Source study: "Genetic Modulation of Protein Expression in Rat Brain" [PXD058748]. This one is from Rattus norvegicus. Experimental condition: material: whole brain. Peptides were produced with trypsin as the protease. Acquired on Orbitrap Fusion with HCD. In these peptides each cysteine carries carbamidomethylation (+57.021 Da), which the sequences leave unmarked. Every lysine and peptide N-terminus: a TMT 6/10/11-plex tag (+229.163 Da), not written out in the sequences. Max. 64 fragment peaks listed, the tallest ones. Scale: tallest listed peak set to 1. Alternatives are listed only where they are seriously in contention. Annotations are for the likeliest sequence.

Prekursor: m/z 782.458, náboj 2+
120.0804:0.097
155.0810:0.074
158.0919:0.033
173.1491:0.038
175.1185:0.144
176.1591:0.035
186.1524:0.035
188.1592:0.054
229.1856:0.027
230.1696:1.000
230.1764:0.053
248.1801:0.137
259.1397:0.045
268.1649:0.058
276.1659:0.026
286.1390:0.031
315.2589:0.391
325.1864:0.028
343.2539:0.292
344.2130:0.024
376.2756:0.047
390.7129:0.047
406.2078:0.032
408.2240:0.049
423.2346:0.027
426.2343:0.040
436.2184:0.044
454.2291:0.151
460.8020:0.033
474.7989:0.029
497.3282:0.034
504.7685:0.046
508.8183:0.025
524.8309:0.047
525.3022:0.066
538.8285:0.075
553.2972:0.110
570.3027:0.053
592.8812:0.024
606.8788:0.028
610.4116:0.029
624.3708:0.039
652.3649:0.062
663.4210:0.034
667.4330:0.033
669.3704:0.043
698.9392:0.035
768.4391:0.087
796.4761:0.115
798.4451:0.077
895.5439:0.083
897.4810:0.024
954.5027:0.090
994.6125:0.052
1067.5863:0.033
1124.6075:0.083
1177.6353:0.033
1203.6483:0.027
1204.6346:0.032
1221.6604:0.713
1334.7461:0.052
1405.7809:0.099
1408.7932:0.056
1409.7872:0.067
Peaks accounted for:
| m/z | ion |
|---|---|
| 120.0804 | imm F |
| 155.0810 | int(PG) |
| 158.0919 | y1-NH3 |
| 175.1185 | y1 |
| 230.1696 | whole tag |
| 259.1397 | y2-NH3 |
| 268.1649 | int(PGL) |
| 276.1659 | y2 |
| 286.1390 | int(GEV) |
| 315.2589 | a1 |
| 325.1864 | int(PGLG) |
| 343.2539 | b1 |
| 406.2078 | y3-NH3 |
| 423.2346 | y3 |
| 454.2291 | int(PGLGE) |
| 497.3282 | b3 |
| 553.2972 | int(PGLGEV) |
| 570.3027 | y4 |
| 610.4116 | b4 |
| 667.4330 | b5 |
| 669.3704 | y5 |
| 768.4391 | y6 |
| 796.4761 | b6 |
| 895.5439 | b7 |
| 897.4810 | y7 |
| 954.5027 | y8 |
| 994.6125 | b8 |
| 1067.5863 | y9 |
| 1124.6075 | y10 |
| 1203.6483 | y11-H2O |
| 1204.6346 | y11-NH3 |
| 1221.6604 | y11 |
Candidates, best first:
  LPGLGEVVFFTR (confident)
Explained intensity: 72%; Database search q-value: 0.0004; Neutral mass: 1562.901 Da